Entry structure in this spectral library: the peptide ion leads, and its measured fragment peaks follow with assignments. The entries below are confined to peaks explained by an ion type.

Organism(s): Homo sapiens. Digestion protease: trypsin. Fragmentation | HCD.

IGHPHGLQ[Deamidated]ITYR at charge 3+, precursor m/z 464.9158
```text
> 110.071;61 imm H
> 136.075;14 imm Y
> 143.117;19 a2
> 158.092;7 y1-17
> 167.092;18 int(GH-28)
> 171.112;16 b2
> 175.118;27 y1
> 195.087;69 int(GH)
> 197.127;7 int(IT-18)
> 207.123;15 int(HP-28)
> 215.137;9 int(IT)
> 235.118;66 int(HP)
> 271.644;14 b5(2+)
> 290.160;9 b3-18
> 292.139;12 int(GHP)
> 300.154;28 b6(2+)
> 308.170;36 b3
> 321.154;9 y2-17
> 338.180;25 y2
> 356.696;16 b7(2+)
> 405.224;7 b4
> 408.214;13 y10(3+)
> 421.217;31 b8(2+)
> 422.200;7 y3-17
> 427.221;15 y11(3+)
> 429.197;16 int(GHPH)
> 439.227;100 y3
> 494.762;49 y8(2+)
> 514.285;7 a5
> 534.280;41 y9-18(2+)
> 542.281;14 b5
> 543.288;67 y9(2+)
> 552.311;96 y4
> 599.301;27 b6
> 602.811;19 y10-18(2+)
> 640.327;63 y11(2+)
> 663.342;17 y5-18
> 681.353;98 y5
> 712.386;13 b7
> 794.438;20 y6
> 841.426;25 b8
> 851.457;87 y7
> 988.517;25 y8
> 1085.568;70 y9
```
Probability correct: 99%

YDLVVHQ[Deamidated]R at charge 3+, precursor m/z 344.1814
```text
> 110.071;5 imm H
> 136.075;100 imm Y
> 171.149;7 int(VV-28)
> 175.118;12 y1
> 185.164;12 int(LV-28)
> 199.144;1 int(VV)
> 201.123;42 int(DL-28)
> 213.159;5 int(LV)
> 221.113;14 y3(2+)
> 229.118;28 int(DL)
> 237.132;3 int(VH)
> 251.102;5 a2
> 270.648;14 y4(2+)
> 279.097;2 b2
> 304.161;9 y2
> 320.182;14 y5(2+)
> 328.186;8 int(DLV)
> 376.723;7 y6(2+)
> 424.192;2 y3-17
> 434.238;7 y7(2+)
> 441.219;37 y3
> 523.262;2 y4-17
> 540.288;59 y4
> 639.356;34 y5
```
Probability correct: 99%

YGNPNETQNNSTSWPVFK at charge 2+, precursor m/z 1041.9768
```text
> 120.081;4 imm F
> 129.102;13 y1-18
> 130.086;5 y1-17
> 136.075;13 imm Y
> 147.112;8 y1
> 159.091;4 imm W
> 169.133;7 int(PV-28)
> 197.128;16 int(PV)
> 212.102;16 int(NP)
> 221.091;7 b2
> 276.170;5 y2-18
> 294.181;45 y2
> 341.144;18 int(PNE)
> 490.301;100 y4
> 676.385;21 y5
> 763.412;15 y6
> 951.495;5 y8
> 952.492;6 y8+i
> 1065.553;5 y9
> 1179.591;8 y10
> 1408.697;8 y12
> 1537.753;4 y13
> 1538.762;5 y13+i
```
Probability correct: 99%